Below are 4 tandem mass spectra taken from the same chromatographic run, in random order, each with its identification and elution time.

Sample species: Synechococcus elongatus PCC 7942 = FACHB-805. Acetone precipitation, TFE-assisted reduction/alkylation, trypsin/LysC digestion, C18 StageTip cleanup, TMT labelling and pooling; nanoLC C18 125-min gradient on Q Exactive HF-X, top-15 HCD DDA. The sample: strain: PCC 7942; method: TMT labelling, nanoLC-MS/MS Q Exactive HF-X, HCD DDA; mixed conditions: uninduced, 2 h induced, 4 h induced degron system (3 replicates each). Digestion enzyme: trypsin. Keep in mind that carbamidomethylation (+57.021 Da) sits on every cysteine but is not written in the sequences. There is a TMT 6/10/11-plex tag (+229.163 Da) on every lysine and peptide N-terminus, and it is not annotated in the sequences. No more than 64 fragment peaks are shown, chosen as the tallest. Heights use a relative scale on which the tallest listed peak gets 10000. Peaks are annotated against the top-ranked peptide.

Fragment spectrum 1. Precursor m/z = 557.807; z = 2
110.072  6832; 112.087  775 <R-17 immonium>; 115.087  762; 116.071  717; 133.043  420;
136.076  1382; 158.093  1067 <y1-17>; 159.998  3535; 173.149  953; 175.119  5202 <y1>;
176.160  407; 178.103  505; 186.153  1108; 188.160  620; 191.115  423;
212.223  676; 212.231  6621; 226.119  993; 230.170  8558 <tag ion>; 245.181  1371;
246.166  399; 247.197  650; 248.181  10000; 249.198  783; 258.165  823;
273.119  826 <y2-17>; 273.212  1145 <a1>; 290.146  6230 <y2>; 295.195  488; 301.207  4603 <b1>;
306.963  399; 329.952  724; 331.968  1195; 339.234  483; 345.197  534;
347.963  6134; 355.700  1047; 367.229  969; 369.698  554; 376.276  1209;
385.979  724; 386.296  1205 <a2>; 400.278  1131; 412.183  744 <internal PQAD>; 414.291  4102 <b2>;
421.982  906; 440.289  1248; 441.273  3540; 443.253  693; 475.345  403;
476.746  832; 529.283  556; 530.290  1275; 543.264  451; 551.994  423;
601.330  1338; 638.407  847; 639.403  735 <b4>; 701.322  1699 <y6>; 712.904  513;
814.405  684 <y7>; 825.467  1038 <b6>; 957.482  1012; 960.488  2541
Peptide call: AIPQADDR
Reliability: 99%
Elution time: 24.0 minutes

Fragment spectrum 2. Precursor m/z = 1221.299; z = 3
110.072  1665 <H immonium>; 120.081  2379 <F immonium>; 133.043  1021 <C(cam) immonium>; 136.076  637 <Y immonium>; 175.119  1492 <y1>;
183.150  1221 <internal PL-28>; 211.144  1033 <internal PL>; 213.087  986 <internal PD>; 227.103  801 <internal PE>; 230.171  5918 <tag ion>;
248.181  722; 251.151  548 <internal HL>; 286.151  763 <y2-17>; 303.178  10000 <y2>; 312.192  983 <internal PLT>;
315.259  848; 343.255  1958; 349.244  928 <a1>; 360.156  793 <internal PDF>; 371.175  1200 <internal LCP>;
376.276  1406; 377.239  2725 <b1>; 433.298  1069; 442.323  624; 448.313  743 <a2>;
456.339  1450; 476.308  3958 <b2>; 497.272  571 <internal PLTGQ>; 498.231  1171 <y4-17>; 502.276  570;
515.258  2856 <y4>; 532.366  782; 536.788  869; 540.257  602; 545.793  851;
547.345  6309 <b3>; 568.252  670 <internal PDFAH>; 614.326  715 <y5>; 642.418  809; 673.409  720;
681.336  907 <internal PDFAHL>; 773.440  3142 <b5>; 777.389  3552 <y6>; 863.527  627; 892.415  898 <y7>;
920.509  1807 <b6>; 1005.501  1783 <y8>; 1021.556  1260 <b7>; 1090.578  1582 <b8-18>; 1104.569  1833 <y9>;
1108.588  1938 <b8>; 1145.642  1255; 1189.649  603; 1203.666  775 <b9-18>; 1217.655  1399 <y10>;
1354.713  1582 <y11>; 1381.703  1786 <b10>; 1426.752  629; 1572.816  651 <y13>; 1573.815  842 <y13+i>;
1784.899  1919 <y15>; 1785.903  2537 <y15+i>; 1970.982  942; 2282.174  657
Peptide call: FVAPEFTSLCPLTGQPDFAHLVLDYVPDQR
Reliability: 99%
Elution time: 108.4 minutes

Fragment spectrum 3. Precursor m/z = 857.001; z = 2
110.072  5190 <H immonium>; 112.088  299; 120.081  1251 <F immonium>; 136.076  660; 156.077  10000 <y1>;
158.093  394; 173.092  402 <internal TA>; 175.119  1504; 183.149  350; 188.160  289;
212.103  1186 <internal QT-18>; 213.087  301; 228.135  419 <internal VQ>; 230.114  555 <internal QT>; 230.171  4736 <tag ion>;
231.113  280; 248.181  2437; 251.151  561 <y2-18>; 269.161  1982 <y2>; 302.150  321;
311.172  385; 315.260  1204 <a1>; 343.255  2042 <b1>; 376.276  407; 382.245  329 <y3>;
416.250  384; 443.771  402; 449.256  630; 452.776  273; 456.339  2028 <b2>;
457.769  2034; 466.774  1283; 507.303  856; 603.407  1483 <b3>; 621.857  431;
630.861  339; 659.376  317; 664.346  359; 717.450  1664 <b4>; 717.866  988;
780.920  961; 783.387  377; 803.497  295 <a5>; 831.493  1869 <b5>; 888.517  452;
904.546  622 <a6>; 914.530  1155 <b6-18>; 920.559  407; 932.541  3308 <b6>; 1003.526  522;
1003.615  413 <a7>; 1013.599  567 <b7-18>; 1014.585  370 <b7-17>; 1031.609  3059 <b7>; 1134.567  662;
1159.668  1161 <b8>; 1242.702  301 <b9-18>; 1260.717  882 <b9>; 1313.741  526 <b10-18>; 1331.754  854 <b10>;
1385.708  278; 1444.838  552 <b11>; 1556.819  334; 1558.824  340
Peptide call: ILFNNTVQTALIH
Reliability: 99%
Elution time: 78.9 minutes

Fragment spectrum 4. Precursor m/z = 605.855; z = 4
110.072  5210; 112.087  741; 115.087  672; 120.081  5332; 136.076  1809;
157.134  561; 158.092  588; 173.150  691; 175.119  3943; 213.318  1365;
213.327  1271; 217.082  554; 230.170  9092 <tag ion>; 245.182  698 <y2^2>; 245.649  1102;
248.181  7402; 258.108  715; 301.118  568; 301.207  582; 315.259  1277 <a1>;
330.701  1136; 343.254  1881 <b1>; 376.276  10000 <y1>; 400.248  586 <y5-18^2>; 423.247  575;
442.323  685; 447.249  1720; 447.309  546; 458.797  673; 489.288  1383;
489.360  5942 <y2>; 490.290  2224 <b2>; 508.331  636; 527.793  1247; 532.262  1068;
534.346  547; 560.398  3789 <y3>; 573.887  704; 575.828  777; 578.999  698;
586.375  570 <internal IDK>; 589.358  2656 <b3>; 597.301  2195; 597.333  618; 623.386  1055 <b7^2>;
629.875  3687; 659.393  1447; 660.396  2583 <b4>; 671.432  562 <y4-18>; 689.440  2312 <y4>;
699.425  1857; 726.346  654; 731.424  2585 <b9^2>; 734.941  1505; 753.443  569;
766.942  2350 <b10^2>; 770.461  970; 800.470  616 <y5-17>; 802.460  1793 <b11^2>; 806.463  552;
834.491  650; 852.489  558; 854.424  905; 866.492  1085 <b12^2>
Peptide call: IM[Oxidation]VAIDKSEAAQEALK
Reliability: 99%
Elution time: 62.8 minutes